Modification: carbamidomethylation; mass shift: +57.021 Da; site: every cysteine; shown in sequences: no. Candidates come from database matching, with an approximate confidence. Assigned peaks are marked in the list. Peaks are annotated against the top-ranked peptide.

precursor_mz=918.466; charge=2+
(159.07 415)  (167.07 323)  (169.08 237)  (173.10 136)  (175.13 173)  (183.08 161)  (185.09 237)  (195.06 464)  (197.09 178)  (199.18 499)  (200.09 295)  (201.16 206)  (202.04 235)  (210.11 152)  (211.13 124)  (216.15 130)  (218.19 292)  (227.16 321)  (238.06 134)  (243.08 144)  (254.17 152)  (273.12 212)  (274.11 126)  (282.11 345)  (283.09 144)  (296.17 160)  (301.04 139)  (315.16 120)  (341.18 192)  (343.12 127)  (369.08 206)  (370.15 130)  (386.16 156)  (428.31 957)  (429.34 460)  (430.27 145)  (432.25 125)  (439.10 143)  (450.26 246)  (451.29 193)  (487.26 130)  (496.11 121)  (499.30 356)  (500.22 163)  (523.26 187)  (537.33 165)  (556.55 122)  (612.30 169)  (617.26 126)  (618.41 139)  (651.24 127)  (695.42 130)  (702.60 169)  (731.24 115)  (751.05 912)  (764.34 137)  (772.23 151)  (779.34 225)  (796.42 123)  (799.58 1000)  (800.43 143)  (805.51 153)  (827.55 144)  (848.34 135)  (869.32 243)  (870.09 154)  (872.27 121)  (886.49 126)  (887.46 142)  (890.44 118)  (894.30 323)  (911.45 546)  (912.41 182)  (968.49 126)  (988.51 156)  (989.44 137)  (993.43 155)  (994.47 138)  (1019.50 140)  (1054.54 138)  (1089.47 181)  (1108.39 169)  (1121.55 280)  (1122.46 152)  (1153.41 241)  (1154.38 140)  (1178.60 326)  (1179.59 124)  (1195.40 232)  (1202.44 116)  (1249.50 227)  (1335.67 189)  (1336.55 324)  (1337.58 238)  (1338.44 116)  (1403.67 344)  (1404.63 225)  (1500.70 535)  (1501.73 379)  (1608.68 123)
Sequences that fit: unassigned

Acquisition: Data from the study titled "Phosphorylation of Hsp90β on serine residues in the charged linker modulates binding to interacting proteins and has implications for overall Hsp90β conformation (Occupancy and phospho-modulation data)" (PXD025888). The biological source of the sample is Homo sapiens. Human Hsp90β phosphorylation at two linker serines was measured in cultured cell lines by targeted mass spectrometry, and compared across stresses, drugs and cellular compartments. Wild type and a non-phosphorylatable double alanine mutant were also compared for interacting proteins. Data acquired on Orbitrap Fusion. Fragments were measured at unit resolution, so match them within 0.5 m/z.